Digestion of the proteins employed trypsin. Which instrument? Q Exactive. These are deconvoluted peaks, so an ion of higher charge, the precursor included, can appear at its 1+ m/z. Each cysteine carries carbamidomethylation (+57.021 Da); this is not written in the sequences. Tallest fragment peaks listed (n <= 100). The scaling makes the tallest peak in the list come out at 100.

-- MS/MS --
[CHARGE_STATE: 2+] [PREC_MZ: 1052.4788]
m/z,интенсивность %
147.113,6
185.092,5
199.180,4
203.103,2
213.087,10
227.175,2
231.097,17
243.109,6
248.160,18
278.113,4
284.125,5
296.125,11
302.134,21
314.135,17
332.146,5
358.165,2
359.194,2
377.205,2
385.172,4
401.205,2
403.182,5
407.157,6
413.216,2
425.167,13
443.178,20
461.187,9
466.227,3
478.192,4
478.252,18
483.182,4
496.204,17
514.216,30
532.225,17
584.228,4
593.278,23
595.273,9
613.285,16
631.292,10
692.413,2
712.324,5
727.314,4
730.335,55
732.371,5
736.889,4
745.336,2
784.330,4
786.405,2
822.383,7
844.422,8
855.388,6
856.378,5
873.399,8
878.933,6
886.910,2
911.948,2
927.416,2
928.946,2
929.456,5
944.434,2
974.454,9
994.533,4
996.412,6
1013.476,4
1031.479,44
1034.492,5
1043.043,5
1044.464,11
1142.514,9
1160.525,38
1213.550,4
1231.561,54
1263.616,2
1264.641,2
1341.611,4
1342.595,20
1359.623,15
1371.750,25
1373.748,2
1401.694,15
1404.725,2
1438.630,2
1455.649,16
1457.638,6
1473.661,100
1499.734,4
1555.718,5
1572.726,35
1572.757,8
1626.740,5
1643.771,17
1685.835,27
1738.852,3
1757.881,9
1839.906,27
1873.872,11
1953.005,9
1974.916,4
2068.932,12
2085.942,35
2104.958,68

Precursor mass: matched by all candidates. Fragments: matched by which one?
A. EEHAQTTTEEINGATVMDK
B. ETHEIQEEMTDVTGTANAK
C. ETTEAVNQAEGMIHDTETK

C (ETTEAVNQAEGMIHDTETK). Match counts for b and y ions: 4 for A, 5 for B and 26 for C.

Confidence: 99%
Peak assignments: y1 = 147.113, a2 = 203.103, b2-18 = 213.087, b2 = 231.097, internal NQ = 243.109, y2 = 248.160, internal TEA-18 = 284.125, internal TEA = 302.134, b3-18 = 314.135, b3 = 332.146, y3-18 = 359.194, y3 = 377.205, internal TEAV = 401.205, internal TTEA = 403.182, internal AVNQ = 413.216, b4-18 = 443.178, b4 = 461.187, y4 = 478.252, internal HDTE = 483.182, b5-18 = 514.216, b5 = 532.225, y5 = 593.278, b6-18 = 613.285, b6 = 631.292, y6-18 = 712.324, y6 = 730.335, b7 = 745.336, y15^2+ = 822.383, b8-18 = 855.388, b8-17 = 856.378, b8 = 873.399, y16^2+ = 886.910, b9-17 = 927.416, b9 = 944.434, y8 = 974.454, y9-18 = 1013.476, y9 = 1031.479, y10-18 = 1142.514, y10 = 1160.525, y11-18 = 1213.550, y11 = 1231.561, y12-18 = 1341.611, y12-17 = 1342.595, y12 = 1359.623, y13-18 = 1455.649, y13 = 1473.661, y14-17 = 1555.718, y14 = 1572.726, y15-17 = 1626.740, y15 = 1643.771, y17 = 1873.872, y18 = 1974.916